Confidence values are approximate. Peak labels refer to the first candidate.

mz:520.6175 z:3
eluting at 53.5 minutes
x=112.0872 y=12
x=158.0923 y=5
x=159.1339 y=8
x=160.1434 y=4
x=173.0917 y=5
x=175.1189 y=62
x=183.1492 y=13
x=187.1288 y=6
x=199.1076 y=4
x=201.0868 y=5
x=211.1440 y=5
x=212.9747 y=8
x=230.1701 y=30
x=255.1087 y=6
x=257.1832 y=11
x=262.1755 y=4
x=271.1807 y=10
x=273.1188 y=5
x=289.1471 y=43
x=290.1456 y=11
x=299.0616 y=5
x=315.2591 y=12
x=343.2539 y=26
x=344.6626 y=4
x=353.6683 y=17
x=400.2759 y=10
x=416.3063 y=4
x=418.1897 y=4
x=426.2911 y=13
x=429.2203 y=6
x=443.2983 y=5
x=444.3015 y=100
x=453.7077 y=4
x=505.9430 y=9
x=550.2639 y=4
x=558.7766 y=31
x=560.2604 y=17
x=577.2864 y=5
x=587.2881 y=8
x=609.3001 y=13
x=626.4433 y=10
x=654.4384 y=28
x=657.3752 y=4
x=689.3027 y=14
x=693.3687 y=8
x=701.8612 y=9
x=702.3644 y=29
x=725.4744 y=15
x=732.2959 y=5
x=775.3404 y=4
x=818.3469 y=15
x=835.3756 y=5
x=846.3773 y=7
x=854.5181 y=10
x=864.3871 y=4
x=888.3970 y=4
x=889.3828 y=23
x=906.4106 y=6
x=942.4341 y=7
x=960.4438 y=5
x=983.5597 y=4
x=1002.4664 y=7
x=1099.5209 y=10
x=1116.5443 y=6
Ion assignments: y1 +R = 175.12; y2 +D = 290.15; y4 +MR = 577.29; y4^2 = 289.15; y5^2 +E = 353.67; y6 +E = 835.38; y6^2 = 418.19; y7 +A = 906.41; y7^2 = 453.71; y9 +PL = 1116.54; y9^2 = 558.78; y10^2 +T = 609.30; b1 +(tmt)-L = 343.25; b2 +T = 444.30; b4 +PL = 654.44; b5 +A = 725.47; b6 +E = 854.52; b7 +E = 983.56; b10^2 +MRD = 693.37; y1-NH3 = 158.09; y2-NH3 = 273.12; y3-NH3 = 429.22; y4-NH3 = 560.26; y5-NH3 = 689.30; y5-H2O^2 = 344.66; y6-NH3 = 818.35; y7-H2O = 888.40; y7-NH3 = 889.38; y8-NH3 = 1002.47; y9-NH3 = 1099.52; y9-NH3^2 = 550.26; b2-H2O = 426.29; a1 = 315.26; a2 = 416.31; a4 = 626.44; internal AE-CO = 173.09; internal PL-CO = 183.15; internal TP = 199.11; internal AE = 201.09; internal PL = 211.14; R-NH3 immonium = 112.09; whole tag = 230.17
Hits:
1. (tmt)-LTPLAEEMRDR: 99%
Calculated monoisotopic mass: 1558.8340 Da | Precursor error: -2.1 ppm | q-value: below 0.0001 | Taxon: Equus caballus | Observed mass: 1558.831 Da

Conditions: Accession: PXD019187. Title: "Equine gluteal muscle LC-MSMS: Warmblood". The sample is from Equus caballus. Snap-frozen gluteal muscle in RIPA buffer; FASP trypsin digest; C18 desalting; TMT10 labelling, pooled; OFFGEL fractionation into 12 fractions; EASY-nLC 1200 C18 nano-LC; Q Exactive HF-X, top 20 HCD. Sample details: strain: Warmblood; material: gluteus medius muscle; mixed groups: myofibrillar myopathy and control horses in one TMT10 set; extract: RIPA buffer protein extract, tryptic peptides. Proteins were cut into peptides with trypsin.